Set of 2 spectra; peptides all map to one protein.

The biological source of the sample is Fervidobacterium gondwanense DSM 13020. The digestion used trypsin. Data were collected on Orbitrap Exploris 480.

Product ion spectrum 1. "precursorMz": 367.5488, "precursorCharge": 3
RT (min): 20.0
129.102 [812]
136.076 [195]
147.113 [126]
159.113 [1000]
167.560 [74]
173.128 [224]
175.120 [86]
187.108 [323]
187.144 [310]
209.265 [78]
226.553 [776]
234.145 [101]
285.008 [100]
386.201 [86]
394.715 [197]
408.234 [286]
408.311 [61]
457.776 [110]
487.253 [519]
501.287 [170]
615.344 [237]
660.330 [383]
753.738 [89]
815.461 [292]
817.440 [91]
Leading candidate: VSVSIKPNEK
ID confidence: 0.99
Annotation: 129.10 y1-H2O | 147.11 y1 | 159.11 a2 | 187.11 b2 | 408.23 y7²⁺ | 487.25 y4 | 501.29 y9²⁺ | 615.34 y5 | 815.46 y7

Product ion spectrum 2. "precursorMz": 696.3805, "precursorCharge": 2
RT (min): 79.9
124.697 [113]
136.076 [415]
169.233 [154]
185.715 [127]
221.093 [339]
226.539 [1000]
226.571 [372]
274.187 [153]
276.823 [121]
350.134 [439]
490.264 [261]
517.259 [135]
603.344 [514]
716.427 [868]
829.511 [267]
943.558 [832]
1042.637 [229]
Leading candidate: YGEVNILLSEVR
ID confidence: 0.99
Annotation: 136.08 imm(Y) | 221.09 b2 | 274.19 y2 | 350.13 b3 | 490.26 y4 | 603.34 y5 | 716.43 y6 | 829.51 y7 | 943.56 y8 | 1042.64 y9

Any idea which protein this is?
Alpha-amylase (SAMN02745226_00350, A0A1M7RZ59).

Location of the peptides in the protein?
YGEVNILLSEVR (448-459), VSVSIKPNEK (550-559).

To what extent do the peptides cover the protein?
The peptides include 22 of the 840 residues of the protein (3%).